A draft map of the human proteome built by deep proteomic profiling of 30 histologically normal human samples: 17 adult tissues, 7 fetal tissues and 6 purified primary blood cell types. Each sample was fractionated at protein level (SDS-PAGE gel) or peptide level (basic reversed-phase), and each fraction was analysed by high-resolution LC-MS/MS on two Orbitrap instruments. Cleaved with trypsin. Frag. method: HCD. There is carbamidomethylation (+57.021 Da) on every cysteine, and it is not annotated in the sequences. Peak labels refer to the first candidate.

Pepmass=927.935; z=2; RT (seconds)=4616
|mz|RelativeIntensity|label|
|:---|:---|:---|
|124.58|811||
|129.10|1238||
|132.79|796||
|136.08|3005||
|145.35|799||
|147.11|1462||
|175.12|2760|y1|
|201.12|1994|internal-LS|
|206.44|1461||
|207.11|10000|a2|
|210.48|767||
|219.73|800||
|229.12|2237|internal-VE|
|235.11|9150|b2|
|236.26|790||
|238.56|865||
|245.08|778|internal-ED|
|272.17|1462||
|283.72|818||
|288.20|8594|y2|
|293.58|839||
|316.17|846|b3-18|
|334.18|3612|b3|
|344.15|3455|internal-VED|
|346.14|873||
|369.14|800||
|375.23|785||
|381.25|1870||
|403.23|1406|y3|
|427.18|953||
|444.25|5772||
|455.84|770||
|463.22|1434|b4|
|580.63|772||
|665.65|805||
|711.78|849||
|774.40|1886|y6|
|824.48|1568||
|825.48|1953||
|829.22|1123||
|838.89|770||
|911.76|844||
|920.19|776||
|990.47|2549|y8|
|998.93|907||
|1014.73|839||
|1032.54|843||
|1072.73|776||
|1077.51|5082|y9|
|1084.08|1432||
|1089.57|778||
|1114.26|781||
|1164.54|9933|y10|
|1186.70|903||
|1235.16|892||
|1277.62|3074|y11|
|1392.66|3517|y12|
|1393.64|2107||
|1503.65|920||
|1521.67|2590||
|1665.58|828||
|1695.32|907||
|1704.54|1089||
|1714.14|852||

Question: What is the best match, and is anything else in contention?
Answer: SFVEDLSSSEEELDLR (99%)

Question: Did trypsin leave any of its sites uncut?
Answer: None.

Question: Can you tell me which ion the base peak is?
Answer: m/z 207.11: a2, the first 2 residues (SF), charge 1+, minus CO.

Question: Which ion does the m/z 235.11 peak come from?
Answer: m/z 235.11 represents b2, namely the first 2 residues (SF), charge 1+.

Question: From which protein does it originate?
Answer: Acrosomal protein KIAA1210 (KIAA1210, Q9ULL0), residues 820 to 835.